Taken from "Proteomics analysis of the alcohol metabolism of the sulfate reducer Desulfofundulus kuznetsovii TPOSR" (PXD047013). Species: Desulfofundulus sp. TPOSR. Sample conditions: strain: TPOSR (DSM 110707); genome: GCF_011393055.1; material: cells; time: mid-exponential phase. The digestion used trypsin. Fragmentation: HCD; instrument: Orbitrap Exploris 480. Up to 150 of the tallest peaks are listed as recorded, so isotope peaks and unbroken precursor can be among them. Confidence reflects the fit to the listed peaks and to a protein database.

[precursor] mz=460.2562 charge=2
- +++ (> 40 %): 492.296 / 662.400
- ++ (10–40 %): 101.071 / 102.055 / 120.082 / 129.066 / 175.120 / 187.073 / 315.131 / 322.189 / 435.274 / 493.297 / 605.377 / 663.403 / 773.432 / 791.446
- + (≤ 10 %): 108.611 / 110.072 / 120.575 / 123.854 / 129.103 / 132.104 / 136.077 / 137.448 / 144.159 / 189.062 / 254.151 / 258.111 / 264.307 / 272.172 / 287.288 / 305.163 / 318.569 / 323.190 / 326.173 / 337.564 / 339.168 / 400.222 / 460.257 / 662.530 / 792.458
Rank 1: GAEGIGLFR
Certainty: 99%
Elemental formula: C41H66N12O12; Calculated monoisotopic mass: 918.4923 Da; Precursor error: +6.0 ppm; Bonds covered: 7 of 8
Matched peaks: 175.120 y1 | 322.189 y2 | 435.274 y3 | 492.296 y4 | 605.377 y5 | 662.400 y6 | 791.446 y7 | 129.066 b2 | 258.111 b3 | 315.131 b4 | 305.163 y2-NH3 | 773.432 y7-H2O | 101.071 a2 | 460.257 precursor 2+ | 187.073 internal-EG | 102.055 Imm-E | 120.082 Imm-F | 323.190 y2 isotope | 493.297 y4 isotope | 663.403 y6 isotope